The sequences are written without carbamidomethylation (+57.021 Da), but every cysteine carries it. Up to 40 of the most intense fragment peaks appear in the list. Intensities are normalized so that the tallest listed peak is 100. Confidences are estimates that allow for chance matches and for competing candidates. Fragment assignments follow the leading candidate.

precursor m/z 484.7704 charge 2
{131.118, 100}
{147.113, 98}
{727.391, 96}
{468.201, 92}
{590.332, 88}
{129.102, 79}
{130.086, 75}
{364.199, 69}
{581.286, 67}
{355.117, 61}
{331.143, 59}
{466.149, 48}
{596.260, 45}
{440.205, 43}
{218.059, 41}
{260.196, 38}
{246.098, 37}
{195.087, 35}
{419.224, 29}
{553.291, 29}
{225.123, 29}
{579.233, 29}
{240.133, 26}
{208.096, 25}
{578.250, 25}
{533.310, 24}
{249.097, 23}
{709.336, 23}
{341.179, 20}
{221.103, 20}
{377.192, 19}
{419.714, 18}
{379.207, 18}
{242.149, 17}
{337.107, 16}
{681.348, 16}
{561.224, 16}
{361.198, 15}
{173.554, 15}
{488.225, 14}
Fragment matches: 147.113: y1 +K | 260.196: y2 +L | 533.310: y4 +CL | 590.332: y5 +G | 727.391: y6 +H | 364.199: y6++ | 242.149: b2 +LQ | 379.207: b3 +H | 596.260: b5 +GC | 709.336: b6 +L | 129.102: y1-H2O | 130.086: y1-NH3 | 419.714: y7-NH3++ | 225.123: b2-NH3 | 361.198: b3-H2O | 578.250: b5-H2O | 579.233: b5-NH3 | 681.348: a6 | 195.087: int(HG) | 218.059: int(GC) | 331.143: int(GCL) | 355.117: int(HGC) | 468.201: int(HGCL)
Possible sequences:
- LQHGCLLK	0.99
PTMs: only the fixed ones; Elemental formula: C42H73N13O11S; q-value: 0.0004; Precursor neutral mass: 967.526 Da; Order taken from the database: L1-Q2

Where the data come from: Digestion of the proteins employed trypsin. Run on Orbitrap Fusion.